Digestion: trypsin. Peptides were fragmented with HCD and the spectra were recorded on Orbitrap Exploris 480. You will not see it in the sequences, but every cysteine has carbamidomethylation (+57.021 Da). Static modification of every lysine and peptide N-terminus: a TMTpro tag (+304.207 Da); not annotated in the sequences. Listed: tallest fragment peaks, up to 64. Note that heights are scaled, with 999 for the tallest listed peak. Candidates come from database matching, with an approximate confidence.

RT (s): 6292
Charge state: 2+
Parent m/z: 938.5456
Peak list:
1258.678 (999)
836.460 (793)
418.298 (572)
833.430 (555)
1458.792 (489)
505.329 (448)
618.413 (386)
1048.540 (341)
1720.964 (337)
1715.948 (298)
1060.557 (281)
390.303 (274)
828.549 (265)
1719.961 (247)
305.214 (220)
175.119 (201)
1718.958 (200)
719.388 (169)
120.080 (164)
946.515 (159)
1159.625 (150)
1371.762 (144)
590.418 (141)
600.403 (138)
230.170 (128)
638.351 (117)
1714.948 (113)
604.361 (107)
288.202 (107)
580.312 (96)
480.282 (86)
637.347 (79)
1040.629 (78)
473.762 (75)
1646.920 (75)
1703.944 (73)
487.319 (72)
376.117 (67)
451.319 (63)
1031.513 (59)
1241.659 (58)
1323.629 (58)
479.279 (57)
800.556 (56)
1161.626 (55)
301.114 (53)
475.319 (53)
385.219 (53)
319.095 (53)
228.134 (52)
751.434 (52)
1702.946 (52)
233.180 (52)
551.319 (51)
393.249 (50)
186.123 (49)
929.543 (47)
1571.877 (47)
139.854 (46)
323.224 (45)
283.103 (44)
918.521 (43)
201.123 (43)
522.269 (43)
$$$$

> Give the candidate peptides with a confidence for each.
ISLPLPN[+0.9840]FSSLNLR
How sure: 0.99
Close rivals: nothing close

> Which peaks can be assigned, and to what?
120.08: imm F | 175.12: y1 | 201.12: internal SL | 228.13: internal LN | 288.20: y2 | 305.21: whole tag | 385.22: y3-17 | 390.30: a1 | 418.30: b1 | 487.32: b2-18 | 505.33: b2 | 590.42: a3 | 600.40: b3-18 | 618.41: b3 | 800.56: a5 | 828.55: b5 | 836.46: y7 | 929.54: precursor-18^2 | 1031.51: y9-17 | 1040.63: b7 | 1048.54: y9 | 1161.63: y10 | 1241.66: y11-17 | 1258.68: y11 | 1371.76: y12 | 1458.79: y13

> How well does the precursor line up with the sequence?
Expected m/z 938.5468; deviation -1.3 ppm.

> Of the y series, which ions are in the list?
y1, y2, y7, y9, y10, y11, y12 and y13.